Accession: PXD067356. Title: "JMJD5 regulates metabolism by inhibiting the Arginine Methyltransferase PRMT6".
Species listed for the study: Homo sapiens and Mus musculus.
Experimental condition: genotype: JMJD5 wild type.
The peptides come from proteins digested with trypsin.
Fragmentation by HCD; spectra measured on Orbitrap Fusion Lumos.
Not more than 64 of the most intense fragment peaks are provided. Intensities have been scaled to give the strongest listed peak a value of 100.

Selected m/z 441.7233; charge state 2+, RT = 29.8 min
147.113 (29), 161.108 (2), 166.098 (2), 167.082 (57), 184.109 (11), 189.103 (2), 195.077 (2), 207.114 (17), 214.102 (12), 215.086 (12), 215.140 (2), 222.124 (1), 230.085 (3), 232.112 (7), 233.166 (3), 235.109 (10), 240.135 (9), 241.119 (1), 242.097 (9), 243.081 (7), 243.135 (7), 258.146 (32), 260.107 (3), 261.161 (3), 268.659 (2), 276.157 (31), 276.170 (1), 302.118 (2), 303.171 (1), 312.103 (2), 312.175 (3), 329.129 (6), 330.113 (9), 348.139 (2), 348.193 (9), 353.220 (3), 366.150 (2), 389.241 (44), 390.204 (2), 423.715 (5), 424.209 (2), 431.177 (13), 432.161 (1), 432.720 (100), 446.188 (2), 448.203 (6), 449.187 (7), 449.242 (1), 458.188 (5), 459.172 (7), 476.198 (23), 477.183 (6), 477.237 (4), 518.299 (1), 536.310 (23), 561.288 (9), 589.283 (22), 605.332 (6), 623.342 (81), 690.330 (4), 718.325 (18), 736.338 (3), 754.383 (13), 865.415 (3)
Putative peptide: QMSFLEK (0.99)
Mods: none
Calculated monoisotopic mass: 881.4317 Da
Share of listed intensity explained: 74%
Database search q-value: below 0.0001
Residues whose order the peaks leave open: none
Interpreted peaks: precursor-18^2 at 432.72, y5 at 623.34, y3 at 389.24, y2-18 at 258.15, y2 at 276.16, y1 at 147.11, b4-18 at 476.20, y4 at 536.31, b5-18 at 589.28, b6-18 at 718.33, int SF-28 at 207.11, y6 at 754.38, int SF at 235.11, b2-18 at 242.10, b3-17 at 330.11, int SFL at 348.19, b2-17 at 243.08, a2 at 232.11, int LE at 243.14, y5-18 at 605.33, b3-18 at 329.13, b4-17 at 477.18, int SFLE at 477.24, y5^2 at 312.18, b6 at 736.34, b2 at 260.11, int FL at 261.16, int FL-28 at 233.17, int LE-28 at 215.14, int MSF-18 at 348.14, int MSF at 366.15, int FLE at 390.20, y4^2 at 268.66, y5-18^2 at 303.17, y4-18 at 518.30